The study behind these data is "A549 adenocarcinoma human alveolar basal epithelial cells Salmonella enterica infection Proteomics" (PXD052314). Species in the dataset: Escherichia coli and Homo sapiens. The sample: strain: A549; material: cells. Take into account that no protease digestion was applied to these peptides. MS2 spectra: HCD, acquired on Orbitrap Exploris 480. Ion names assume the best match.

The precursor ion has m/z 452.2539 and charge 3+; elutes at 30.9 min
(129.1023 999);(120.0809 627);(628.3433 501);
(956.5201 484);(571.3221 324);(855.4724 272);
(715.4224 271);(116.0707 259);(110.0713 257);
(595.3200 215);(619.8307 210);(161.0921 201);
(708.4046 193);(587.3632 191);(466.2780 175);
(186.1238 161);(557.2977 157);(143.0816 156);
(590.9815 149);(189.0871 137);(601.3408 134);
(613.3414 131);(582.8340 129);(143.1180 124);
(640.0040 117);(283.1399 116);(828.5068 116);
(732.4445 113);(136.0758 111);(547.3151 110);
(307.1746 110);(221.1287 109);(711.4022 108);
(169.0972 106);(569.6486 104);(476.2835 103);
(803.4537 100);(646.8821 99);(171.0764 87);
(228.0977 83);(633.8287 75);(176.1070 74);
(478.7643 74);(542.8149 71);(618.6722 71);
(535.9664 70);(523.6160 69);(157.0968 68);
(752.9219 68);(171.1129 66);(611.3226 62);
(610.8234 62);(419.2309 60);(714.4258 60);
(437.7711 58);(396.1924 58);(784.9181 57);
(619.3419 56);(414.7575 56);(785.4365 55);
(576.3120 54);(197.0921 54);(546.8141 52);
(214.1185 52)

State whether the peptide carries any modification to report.
No.

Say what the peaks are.
y3+ (466.2780) | y4+ (595.3200) | y5+ (708.4046) | y6+ (855.4724) | y7+ (956.5201) | y7++ (478.7643) | y8++ (542.8149) | y9++ (571.3221) | y10++ (628.3433) | b2+ (214.1185) | y6-H2O++ (419.2309) | y10-H2O++ (619.3419) | y10-NH3++ (619.8307) | b2-NH3+ (197.0921) | a2+ (186.1238) | imm F (120.0809) | imm Y (136.0758)

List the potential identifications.
VNGKTFLEKRY - very strong, 99%

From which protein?
Proteasome subunit alpha type-2 (PSMA2, P25787, Homo sapiens), residues 168 to 178.